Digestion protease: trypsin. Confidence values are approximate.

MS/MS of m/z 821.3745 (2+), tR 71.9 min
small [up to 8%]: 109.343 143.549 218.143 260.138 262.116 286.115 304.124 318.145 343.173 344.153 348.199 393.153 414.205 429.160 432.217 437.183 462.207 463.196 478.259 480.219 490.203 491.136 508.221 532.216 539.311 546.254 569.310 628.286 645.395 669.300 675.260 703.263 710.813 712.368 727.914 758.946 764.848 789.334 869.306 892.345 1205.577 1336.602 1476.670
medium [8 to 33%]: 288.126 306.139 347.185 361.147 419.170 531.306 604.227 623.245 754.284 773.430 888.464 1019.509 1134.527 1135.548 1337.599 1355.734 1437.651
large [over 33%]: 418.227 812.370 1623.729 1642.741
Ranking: {"FGTMADMDELIAEAK": 0.99}
PTMs: none; Chemical formula: C70H112N16O25S2; Bond coverage: 9 of 14; Neutral mass: 1640.734 Da; Order not fixed by the main ion series: F1-G2, E9-L10, A12-K15
Explained peaks: 306.139 [b3]; 418.227 [y4]; 419.170 [b4-H2O]; 437.183 [b4]; 490.203 [b5-H2O]; 508.221 [b5]; 531.306 [y5]; 623.245 [b6]; 710.813 [y13-NH3++]; 754.284 [b7]; 773.430 [y7]; 812.370 [prec-H2O++]; 869.306 [b8]; 888.464 [y8]; 1019.509 [y9]; 1134.527 [y10]; 1205.577 [y11]; 1336.602 [y12]; 1437.651 [y13]; 1476.670 [y14-H2O]